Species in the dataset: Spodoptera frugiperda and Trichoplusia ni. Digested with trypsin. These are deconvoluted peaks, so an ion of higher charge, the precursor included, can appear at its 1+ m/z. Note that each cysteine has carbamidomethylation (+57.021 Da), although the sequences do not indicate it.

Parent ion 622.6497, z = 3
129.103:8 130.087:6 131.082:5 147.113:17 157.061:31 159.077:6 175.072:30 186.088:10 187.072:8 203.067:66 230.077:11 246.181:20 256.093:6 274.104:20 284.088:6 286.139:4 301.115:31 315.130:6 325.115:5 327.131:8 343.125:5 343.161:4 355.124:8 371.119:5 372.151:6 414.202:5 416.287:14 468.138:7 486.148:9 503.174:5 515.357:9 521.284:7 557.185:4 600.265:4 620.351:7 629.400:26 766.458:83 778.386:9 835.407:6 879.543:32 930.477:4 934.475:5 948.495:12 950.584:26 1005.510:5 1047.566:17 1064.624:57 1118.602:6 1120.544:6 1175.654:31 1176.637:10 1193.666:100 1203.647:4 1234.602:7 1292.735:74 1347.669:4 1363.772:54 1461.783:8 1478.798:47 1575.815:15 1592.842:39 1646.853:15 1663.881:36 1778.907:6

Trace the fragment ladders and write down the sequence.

The precursor's neutral mass is 1864.927 Da, given m/z 622.6497 and charge 3+.

y ions read from the C-terminal end; the starting point is water plus a proton (19.018):
y1 147.113: +128.095 = K
y2 246.181: +99.068 = V
y4 416.287: +170.106 = a gap that may be A + V, or G + L/I (this step gives no order)
y5 515.357: +99.070 = V
y6 629.400: +114.043 = N
y7 766.458: +137.058 = H
y8 879.543: +113.085 = L/I
y9 950.584: +71.041 = A
y10 1064.624: +114.040 = N
y11 1193.666: +129.042 = E
y12 1292.735: +99.069 = V
y13 1363.772: +71.037 = A
y14 1478.798: +115.026 = D
y15 1592.842: +114.044 = N
y16 1663.881: +71.039 = A
y17 1778.907: +115.026 = D
From the last y ion to the whole peptide (MH+): 87.03 = S

b ladder, starting at 1.007 for a proton, read from the N-terminus:
b2 203.067: +202.060 = a gap that may be A + M, or D + S (this step gives no order)
b3 274.104: +71.037 = A
b5 503.174: +229.070 = a gap that may be D + N (this step gives no order)

Partial sequence: SDANDAVENALHNV[170.106]VK. L = Leu or Ile.

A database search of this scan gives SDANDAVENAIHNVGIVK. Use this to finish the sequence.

Gap 170.106 -> GI (170.106)
The peptide's calculated mass is 1864.928 Da.

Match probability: 0.99
Fragment assignments: 129.103 -> y1-H2O; 130.087 -> y1-NH3; 147.113 -> y1; 159.077 -> int. DA-CO; 175.072 -> a2; 186.088 -> int. AN; 187.072 -> int. DA; 203.067 -> b2; 230.077 -> int. ND; 246.181 -> y2; 256.093 -> b3-H2O; 274.104 -> b3; 286.139 -> int. DAV; 301.115 -> int. DAN; 315.130 -> int. ENA; 343.161 -> int. VEN; 371.119 -> b4-NH3; 372.151 -> int. ANDA; 414.202 -> int. AVEN; 416.287 -> y4; 486.148 -> b5-NH3; 503.174 -> b5; 515.357 -> y5; 557.185 -> b6-NH3; 629.400 -> y6; 766.458 -> y7; 879.543 -> y8; 950.584 -> y9; 1064.624 -> y10; 1175.654 -> y11-H2O; 1176.637 -> y11-NH3; 1193.666 -> y11; 1292.735 -> y12; 1363.772 -> y13; 1461.783 -> y14-NH3; 1478.798 -> y14; 1575.815 -> y15-NH3; 1592.842 -> y15; 1646.853 -> y16-NH3; 1663.881 -> y16; 1778.907 -> y17